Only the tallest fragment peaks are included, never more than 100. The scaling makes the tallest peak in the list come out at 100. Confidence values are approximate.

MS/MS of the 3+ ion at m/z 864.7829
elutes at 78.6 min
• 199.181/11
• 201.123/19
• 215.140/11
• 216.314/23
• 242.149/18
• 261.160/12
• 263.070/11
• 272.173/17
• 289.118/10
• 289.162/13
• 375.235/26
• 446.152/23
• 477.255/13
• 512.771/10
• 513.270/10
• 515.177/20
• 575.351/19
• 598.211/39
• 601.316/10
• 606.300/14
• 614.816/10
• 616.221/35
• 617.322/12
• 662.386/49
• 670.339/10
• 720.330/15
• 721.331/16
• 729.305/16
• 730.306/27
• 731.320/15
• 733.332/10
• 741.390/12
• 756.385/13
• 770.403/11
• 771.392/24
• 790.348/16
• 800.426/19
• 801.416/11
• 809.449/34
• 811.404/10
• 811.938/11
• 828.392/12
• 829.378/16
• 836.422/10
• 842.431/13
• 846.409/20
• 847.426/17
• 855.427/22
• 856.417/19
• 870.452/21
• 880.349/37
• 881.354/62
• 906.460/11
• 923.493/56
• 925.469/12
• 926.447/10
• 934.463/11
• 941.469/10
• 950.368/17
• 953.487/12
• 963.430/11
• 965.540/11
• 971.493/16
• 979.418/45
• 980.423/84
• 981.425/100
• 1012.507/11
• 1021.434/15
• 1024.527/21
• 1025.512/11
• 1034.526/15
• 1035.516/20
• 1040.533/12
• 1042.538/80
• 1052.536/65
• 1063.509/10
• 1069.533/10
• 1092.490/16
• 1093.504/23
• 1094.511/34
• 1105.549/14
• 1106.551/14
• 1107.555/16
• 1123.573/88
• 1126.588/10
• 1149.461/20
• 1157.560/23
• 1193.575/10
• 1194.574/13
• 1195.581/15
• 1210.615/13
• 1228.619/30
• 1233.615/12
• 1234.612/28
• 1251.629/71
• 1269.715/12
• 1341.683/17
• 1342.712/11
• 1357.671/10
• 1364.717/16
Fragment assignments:
1123.573: y10
1042.538: b10
1251.629: y11
1052.536: y9
923.493: y8
662.386: y6
809.449: y7
1228.619: b11
1234.612: y11-NH3
375.235: y3
771.392: b7
1024.527: b10-H2O
870.452: b8
1035.516: y9-NH3
575.351: y5
201.123: b2
242.149: int(LQ)
1364.717: y12
971.493: b9
1107.555: y10-NH3 13C
1034.526: y9-H2O
1106.551: y10-NH3
606.300: b11-NH3++
1105.549: y10-H2O
477.255: b9-H2O++
1210.615: b11-H2O
1040.533: y18++
1233.615: y11-H2O
617.322: y11-H2O++
953.487: b9-H2O
906.460: y8-NH3
1025.512: b10-NH3
513.270: b10-H2O++ 13C
512.771: b10-H2O++
614.816: b11++
Best match: LSSKPEEVTAWLQAENFSTVTVR [near certain]
PTMs: none; Chemical formula: C115H182N30O38; Theoretical neutral mass: 2591.3231 Da; Precursor mass error: +1.4 ppm; Intensity explained: 42%; From protein: Epidermal growth factor receptor kinase substrate 8-like protein 3 (Eps8l3, Q91WL0); Organism: Mus musculus

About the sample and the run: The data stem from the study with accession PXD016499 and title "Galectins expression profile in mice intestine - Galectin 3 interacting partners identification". Taxon: Mus musculus. The sample: strain: C57BL/6; material: jejunum enterocytes. The protein sample was treated with trypsin for digestion. For these spectra the fragmentation method was HCD.